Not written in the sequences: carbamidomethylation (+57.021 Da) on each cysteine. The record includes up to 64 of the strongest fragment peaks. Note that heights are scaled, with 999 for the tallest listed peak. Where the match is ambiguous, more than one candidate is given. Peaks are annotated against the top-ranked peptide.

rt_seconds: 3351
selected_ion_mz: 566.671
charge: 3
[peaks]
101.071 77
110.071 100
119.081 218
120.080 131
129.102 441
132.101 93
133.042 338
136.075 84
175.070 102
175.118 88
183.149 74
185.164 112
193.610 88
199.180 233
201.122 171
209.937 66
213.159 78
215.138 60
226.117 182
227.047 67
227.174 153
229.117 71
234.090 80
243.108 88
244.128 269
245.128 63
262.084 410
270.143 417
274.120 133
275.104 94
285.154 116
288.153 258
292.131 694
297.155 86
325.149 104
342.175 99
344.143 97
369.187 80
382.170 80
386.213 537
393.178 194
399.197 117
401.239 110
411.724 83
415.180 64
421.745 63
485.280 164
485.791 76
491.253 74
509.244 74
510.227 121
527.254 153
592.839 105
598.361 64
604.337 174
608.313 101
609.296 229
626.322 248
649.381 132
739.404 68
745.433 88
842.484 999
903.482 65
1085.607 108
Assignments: 175.118 y1, 386.213 y4, 193.610 y4^2, 485.280 y5, 598.361 y6, 745.433 y7, 842.484 y8, 421.745 y8^2, 485.791 y9^2, 1085.607 y10, 592.839 y11^2, 649.381 y12^2, 175.070 b2, 288.153 b3, 401.239 b4, 369.187 y4-NH3, 270.143 b3-H2O, 120.080 imm(F)
Call: SSLIIVDKPFIVPGGR
Posterior probability: 0.99
Theoretical neutral mass: 1696.9876 Da
Share of listed intensity explained: 35%
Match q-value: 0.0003
From protein: Trehalase (LOC116286713, A0A6P8H9K1)
Position in protein: 162-177
Observed mass: 1696.991 Da

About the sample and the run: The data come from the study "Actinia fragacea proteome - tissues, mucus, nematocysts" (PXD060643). The sample was taken from Actinia fragacea. Experimental condition: extract: SDT buffer protein extract, trypsin digest. The protease here was trypsin. Which instrument? Q Exactive HF.